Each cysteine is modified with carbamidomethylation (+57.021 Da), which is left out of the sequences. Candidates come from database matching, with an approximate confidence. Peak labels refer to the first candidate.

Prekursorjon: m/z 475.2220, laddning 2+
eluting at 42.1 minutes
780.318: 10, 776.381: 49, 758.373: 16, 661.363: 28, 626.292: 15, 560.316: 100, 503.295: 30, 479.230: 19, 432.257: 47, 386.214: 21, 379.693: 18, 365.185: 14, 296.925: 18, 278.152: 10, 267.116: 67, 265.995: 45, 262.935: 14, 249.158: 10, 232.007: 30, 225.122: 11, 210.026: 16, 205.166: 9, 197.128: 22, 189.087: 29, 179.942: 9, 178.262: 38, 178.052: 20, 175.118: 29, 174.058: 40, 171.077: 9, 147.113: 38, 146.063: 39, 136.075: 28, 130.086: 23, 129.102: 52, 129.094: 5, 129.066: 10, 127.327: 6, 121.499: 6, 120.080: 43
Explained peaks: 175.12 y1, 432.26 y4, 503.30 y5, 560.32 y6, 661.36 y7, 174.06 b1, 758.37 y8-H2O, 379.69 y8-H2O^2, 146.06 a1
Proposed peptides:
1. [Acetyl]-MDTGAGSIR	very strong
Calculated mass: 948.4335 Da
Matched intensity: 33%
Bonds covered: 6 of 8
Species: Mus musculus
Neutral mass: 948.429 Da
Residues whose order the peaks leave open: G6-I8

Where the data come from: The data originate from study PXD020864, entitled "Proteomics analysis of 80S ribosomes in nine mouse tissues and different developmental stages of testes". Species of origin: Mus musculus. Experimental condition: material: kidney; time: adult; extract: 80S ribosome (monosome) proteins. enzyme=trypsin. MS instrument: Orbitrap Fusion Lumos | fragmentation: HCD.